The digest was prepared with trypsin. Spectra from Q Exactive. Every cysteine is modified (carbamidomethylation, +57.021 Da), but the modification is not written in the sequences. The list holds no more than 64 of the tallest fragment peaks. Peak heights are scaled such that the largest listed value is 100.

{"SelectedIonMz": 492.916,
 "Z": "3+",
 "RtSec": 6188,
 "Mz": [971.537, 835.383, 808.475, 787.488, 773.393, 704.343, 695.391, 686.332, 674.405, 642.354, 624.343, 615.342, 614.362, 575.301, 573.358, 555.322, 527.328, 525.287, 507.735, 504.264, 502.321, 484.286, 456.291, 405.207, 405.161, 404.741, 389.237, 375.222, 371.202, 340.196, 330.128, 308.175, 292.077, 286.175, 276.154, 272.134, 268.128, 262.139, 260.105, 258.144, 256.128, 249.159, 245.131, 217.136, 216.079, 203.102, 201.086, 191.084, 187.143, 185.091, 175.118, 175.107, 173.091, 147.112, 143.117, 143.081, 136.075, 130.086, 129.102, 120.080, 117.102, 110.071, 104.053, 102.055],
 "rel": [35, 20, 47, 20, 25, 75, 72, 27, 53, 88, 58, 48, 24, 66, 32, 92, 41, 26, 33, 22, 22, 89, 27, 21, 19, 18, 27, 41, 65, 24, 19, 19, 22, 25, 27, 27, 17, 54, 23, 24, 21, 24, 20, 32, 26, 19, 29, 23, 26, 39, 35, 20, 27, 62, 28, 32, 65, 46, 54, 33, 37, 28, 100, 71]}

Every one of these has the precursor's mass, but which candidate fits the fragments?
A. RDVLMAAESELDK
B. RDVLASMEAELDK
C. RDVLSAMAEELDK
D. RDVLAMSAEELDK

The answer is RDVLASMEAELDK, option B. The counts of b and y ions that match are 7 for A, 13 for B, 11 for C and 10 for D.

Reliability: 0.99
Fragment assignments: 102.055 imm E, 104.053 imm M, 129.102 y1-H2O, 130.086 y1-NH3, 147.112 y1, 262.139 y2, 272.134 b2, 330.128 internal EAE, 371.202 b3, 375.222 y3, 456.291 a4, 484.286 b4, 504.264 y4, 527.328 a5, 555.322 b5, 575.301 y5, 614.362 a6, 624.343 b6-H2O, 642.354 b6, 686.332 y6-H2O, 704.343 y6, 773.393 b7, 835.383 y7
Probably co-isolated: VCMLYLGLHNVR/3 at m/z 492.26, with 175.118 y1, 260.105 b2, 525.287 y4, 695.391 y6, 808.475 y7, 971.537 y8